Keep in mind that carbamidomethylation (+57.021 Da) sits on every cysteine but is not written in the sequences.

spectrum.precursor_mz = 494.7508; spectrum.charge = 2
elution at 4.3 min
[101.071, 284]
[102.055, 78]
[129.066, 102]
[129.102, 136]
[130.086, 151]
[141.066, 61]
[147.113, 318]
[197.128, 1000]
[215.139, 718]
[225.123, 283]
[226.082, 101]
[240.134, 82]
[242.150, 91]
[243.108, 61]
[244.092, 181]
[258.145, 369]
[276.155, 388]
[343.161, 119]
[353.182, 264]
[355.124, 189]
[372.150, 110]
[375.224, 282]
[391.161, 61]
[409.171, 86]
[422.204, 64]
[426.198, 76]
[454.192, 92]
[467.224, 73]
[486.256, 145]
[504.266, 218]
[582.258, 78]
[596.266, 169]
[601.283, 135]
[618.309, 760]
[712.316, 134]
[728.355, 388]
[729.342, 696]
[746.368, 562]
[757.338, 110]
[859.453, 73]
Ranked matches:
1. ELQNEVEK, probability 0.99
Calculated monoisotopic mass: 987.4873 Da | Neutral mass: 987.487 Da
Marked peaks: 101.07 = imm. Q | 102.06 = a1 | 129.10 = y1-H2O | 130.09 = y1-NH3 | 147.11 = y1 | 215.14 = a2 | 225.12 = b2-H2O | 226.08 = int(NE-H2O) | 242.15 = int(LQ) | 243.11 = int(QN) | 244.09 = int(NE) | 258.15 = y2-H2O | 276.16 = y2 | 343.16 = int(NEV) | 353.18 = b3-H2O | 372.15 = int(QNE) | 375.22 = y3 | 467.22 = b4-H2O | 486.26 = y4-H2O | 504.27 = y4 | 596.27 = b5-H2O | 601.28 = y5-NH3 | 618.31 = y5 | 728.36 = y6-H2O | 729.34 = y6-NH3 | 746.37 = y6 | 859.45 = y7

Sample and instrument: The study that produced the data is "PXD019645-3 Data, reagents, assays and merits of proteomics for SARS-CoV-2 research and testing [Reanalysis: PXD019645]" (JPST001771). Conditions of this sample: material: cells. Peptides were generated by digestion with trypsin. The peptides were measured on Orbitrap Fusion Lumos.